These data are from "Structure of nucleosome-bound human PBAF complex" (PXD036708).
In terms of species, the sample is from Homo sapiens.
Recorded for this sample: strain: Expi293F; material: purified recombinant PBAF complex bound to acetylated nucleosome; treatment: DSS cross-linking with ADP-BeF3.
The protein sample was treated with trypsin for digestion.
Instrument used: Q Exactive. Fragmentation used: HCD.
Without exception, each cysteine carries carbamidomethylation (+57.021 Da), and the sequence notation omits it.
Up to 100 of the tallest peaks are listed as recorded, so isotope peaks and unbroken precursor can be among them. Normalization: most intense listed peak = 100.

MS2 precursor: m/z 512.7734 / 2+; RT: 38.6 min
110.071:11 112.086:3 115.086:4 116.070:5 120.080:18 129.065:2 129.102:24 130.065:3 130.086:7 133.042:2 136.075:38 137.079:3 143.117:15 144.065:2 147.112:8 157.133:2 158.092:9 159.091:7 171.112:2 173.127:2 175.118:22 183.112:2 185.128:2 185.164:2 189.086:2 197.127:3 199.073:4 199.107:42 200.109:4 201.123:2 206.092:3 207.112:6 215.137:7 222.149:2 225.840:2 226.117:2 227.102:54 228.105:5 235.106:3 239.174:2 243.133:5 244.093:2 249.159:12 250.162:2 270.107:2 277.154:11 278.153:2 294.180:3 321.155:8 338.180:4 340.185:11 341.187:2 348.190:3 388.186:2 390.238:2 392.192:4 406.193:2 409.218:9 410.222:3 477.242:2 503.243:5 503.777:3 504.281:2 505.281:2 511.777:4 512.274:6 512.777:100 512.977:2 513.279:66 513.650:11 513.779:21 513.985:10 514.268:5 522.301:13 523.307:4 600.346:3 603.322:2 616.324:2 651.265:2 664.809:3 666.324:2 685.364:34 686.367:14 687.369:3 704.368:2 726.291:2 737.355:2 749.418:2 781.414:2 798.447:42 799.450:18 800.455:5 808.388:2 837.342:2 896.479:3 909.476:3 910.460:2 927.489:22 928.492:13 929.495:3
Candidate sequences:
1. PEIYLAYR, probability 99%
PTMs: none; Theoretical neutral mass: 1023.5389 Da; Cleavages seen: 7 of 7; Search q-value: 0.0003; Neutral mass: 1023.532 Da; Specificity: one end was not made by the enzyme
Ions assigned: 175.118: y1; 338.180: y2; 409.218: y3; 522.301: y4; 685.364: y5; 798.447: y6; 927.489: y7; 227.102: b2; 340.185: b3; 503.243: b4; 158.092: y1-NH3; 321.155: y2-NH3; 392.192: y3-NH3; 781.414: y6-NH3; 909.476: y7-H2O; 910.460: y7-NH3; 199.107: a2; 512.777: parent++; 157.133: int LA-CO; 185.128: int LA; 207.112: int AY-CO; 215.137: int EI-CO; 235.106: int AY; 243.133: int EI; 249.159: int IY-CO; 277.154: int IY; 348.190: int YLA; 388.186: int EIY-H2O; 390.238: int IYL; 406.193: int EIY; 112.086: imm(R-NH3); 136.075: imm(Y); 137.079: imm(Y) isotope; 200.109: a2 isotope; 228.105: b2 isotope; 250.162: int IY-CO isotope; 341.187: b3 isotope; 410.222: y3 isotope; 513.279: parent++ isotope; 513.779: parent++ 2nd isotope; 523.307: y4 isotope; 686.367: y5 isotope; 687.369: y5 2nd isotope; 799.450: y6 isotope; 800.455: y6 2nd isotope; 928.492: y7 isotope; 929.495: y7 2nd isotope